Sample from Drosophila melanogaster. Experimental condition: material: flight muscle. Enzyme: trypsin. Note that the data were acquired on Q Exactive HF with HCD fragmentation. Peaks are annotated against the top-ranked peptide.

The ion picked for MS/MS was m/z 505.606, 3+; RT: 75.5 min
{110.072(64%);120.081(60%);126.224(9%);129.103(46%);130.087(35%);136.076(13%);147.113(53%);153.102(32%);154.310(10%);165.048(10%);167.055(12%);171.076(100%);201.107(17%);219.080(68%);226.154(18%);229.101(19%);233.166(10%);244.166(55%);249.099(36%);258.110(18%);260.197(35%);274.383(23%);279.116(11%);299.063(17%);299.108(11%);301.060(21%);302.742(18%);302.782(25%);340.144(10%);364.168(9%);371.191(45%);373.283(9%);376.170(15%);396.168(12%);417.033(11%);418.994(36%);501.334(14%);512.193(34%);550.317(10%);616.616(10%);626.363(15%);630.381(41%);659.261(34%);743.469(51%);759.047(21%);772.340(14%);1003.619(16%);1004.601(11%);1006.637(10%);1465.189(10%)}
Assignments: 147.113: y(1); 260.197: y(2); 373.283: y(3); 501.334: y(4); 630.381: y(5); 743.469: y(6); 1003.619: y(8); 512.193: b(4); 659.261: b(5); 772.340: b(6); 129.103: y(1)-H2O; 130.087: y(1)-NH3; 626.363: y(10)-NH3++; 219.080: a(2); 258.110: int EQ; 371.191: int LEQ; 110.072: H immonium; 120.081: F immonium
Shortlist:
- DMQHFILEQILK - 0.99
Modified residues: none | Elemental formula: C69H111N17O19S | Monoisotopic mass: 1513.7963 Da | Bonds covered: 8 of 11 | Protein: Aspartyl-tRNA synthetase, mitochondrial, isoform D (AspRS-m, M9PDL2) | Location: 955-966 | Observed mass: 1513.796 Da